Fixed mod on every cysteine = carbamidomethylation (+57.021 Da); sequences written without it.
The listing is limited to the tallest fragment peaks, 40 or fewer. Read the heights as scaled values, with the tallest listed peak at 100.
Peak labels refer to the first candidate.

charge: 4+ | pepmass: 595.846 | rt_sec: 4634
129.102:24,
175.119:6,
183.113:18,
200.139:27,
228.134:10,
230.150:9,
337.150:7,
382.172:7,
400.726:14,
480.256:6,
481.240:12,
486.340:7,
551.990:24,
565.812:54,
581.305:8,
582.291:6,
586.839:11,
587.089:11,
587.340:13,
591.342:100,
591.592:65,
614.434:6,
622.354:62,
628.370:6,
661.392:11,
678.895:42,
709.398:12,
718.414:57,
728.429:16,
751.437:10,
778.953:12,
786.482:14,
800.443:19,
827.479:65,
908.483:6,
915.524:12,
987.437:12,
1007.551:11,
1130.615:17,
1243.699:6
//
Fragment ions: 175.12 = y1 +R | 486.34 = y4 +VVI | 614.43 = y5 +K | 786.48 = y7 +GD | 915.52 = y8 +E | 1130.62 = y10 +SQ | 565.81 = y10^2 | 1243.70 = y11 +I | 622.35 = y11^2 | 678.90 = y12^2 +I | 728.43 = y13^2 +V | 778.95 = y14^2 +T | 827.48 = y15^2 +P | 551.99 = y15^3 | 628.37 = y17^3 +TK | 661.39 = y18^3 +V | 718.41 = y20^3 +GN | 751.44 = y21^3 +V | 228.13 = b2 +QV | 382.17 = b4-17 | 480.26 = b5-18 | 481.24 = b5-17 | 581.31 = b6-18 | 582.29 = b6-17 | 709.40 = b7-18 | 908.48 = b9-17 | 1007.55 = b10-17 | 200.14 = a2 | 591.34 = precursor-18^4 | 591.59 = precursor-17^4 | 230.15 = internal TK
Leading candidate: QVGNVTKPTVIISQEGDKVVIR
P(correct): 99%
Modifications: none
Theoretical neutral mass: 2379.3486 Da
Matched intensity: 84%
Cleavages seen: 15 of 21
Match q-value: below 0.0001
Species: Homo sapiens
Observed mass: 2379.355 Da
Order taken from the database: G3-N4, T6-K7, S13-Q14, G16-D17, V19-I21

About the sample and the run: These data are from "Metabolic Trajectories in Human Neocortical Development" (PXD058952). Taxon: Homo sapiens. Proteins were proteolysed with trypsin. Measured on Orbitrap Fusion (HCD).